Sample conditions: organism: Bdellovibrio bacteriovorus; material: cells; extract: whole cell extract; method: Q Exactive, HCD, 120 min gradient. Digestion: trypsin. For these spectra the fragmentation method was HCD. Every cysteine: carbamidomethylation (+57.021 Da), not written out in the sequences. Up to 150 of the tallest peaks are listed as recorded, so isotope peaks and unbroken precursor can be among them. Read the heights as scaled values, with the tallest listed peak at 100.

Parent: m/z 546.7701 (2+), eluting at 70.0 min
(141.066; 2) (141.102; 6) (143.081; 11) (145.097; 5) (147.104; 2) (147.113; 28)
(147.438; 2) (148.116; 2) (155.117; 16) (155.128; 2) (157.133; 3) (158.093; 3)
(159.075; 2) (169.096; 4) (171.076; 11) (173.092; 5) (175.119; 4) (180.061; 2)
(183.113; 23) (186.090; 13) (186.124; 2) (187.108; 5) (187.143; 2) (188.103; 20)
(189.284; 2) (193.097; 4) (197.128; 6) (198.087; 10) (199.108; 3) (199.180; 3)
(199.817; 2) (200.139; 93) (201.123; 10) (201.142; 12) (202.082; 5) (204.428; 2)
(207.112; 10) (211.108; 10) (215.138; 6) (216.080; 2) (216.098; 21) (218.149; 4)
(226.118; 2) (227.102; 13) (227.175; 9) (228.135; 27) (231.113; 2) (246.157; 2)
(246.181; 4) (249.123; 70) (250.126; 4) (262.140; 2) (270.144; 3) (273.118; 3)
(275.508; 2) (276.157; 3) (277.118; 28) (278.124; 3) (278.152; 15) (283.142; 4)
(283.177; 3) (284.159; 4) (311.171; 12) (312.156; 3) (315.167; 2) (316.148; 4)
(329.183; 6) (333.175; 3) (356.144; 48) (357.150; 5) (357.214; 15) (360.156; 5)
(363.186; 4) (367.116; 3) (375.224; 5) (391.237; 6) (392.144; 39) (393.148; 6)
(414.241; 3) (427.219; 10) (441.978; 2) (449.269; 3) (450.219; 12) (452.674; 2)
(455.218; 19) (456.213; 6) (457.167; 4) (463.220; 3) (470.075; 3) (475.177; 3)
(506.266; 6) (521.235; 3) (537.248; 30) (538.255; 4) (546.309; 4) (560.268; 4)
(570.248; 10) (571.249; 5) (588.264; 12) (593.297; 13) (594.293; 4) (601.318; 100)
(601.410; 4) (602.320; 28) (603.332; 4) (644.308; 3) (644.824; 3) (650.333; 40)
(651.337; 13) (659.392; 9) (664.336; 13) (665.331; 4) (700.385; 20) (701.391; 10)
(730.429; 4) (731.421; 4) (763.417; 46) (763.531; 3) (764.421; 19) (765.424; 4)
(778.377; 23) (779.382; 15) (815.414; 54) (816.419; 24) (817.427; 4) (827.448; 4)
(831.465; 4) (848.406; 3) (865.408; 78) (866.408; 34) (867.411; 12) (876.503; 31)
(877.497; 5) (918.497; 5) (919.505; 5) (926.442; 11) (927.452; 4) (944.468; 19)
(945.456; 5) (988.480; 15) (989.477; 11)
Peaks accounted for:
y1 +K 147.113
y2 +M 278.152
y3 +L 391.237
y4 +D 506.266
y5 +S 593.297
y6 +A 664.336
y7 +N 778.377
y8 +S 865.408
b2 +NL 228.135
b3 +S 315.167
b2-17 211.108
b6-17 570.248
a2 200.139
int(SNA) 273.118
int(SDL) 316.148
y1 M+1 148.116
a2 M+1 201.142
b6-17 M+1 571.249
y7 M+1 779.382
y8 M+1 866.408
y8 M+2 867.411
What it could be: {"NLSNASDLMK": "99%"}
Modifications: none; Calculated monoisotopic mass: 1091.5281 Da; Bonds covered: 8 of 9; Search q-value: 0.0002; Precursor neutral mass: 1091.526 Da; Stretches of unproven order: N1-L2
Probable co-eluting peptide: NTLLLSSTDK, 2+, precursor 546.30. Ions: b2 216.098, y2 262.140, b3 329.183, y3 363.186, y4 450.219, y5 537.248, y6 650.333, y7 763.417, y8 876.503